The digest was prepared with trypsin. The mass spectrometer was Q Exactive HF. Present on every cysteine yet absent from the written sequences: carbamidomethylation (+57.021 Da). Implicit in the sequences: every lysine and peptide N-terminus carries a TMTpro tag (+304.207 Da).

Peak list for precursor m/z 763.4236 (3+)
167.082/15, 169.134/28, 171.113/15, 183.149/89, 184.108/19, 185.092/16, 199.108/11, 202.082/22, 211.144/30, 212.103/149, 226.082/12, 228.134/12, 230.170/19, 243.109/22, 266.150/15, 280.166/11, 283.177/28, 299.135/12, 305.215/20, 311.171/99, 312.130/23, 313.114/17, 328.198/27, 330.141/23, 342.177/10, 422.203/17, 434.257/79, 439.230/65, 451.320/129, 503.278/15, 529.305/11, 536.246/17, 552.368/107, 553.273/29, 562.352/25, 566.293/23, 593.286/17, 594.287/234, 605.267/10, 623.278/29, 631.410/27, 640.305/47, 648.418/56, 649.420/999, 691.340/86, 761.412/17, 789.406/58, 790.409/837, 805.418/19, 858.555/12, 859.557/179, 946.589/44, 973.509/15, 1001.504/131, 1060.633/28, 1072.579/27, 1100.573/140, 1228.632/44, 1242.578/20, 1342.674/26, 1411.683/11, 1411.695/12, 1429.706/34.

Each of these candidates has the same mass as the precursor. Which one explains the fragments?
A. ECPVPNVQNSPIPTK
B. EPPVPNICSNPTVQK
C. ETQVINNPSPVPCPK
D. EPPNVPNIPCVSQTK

The peptide is ECPVPNVQNSPIPTK (A). Match counts for b and y ions: 15 for A, 2 for B, 2 for C and 3 for D.

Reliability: 99%
Identified fragments:
* 649.420 = y3
* 790.409 = b4
* 594.287 = b2
* 859.557 = y5
* 212.103 = int PN
* 1100.573 = b7
* 1001.504 = b6
* 451.320 = y1
* 552.368 = y2
* 311.171 = int VPN
* 183.149 = int PI-CO
* 691.340 = b3
* 434.257 = b1
* 439.230 = int PNVQ
* 640.305 = int PNVQNS
* 1228.632 = b8
* 946.589 = y6
* 1429.706 = b10
* 211.144 = int PI
* 553.273 = int PNVQN
* 1060.633 = y7
* 1072.579 = a7
* 631.410 = y3-H2O
* 1342.674 = b9
* 330.141 = int QNS
* 566.293 = a2
* 312.130 = int QNS-H2O
* 243.109 = int QN
* 202.082 = int NS
* 305.215 = intact tag
* 184.108 = int PN-CO
* 185.092 = int SP
* 171.113 = int PT-CO
* 973.509 = a6
* 167.082 = int SP-H2O
* 299.135 = int NSP
* 1411.695 = b10-H2O
* 228.134 = int VQ
* 199.108 = int PT
* 342.177 = int NVQ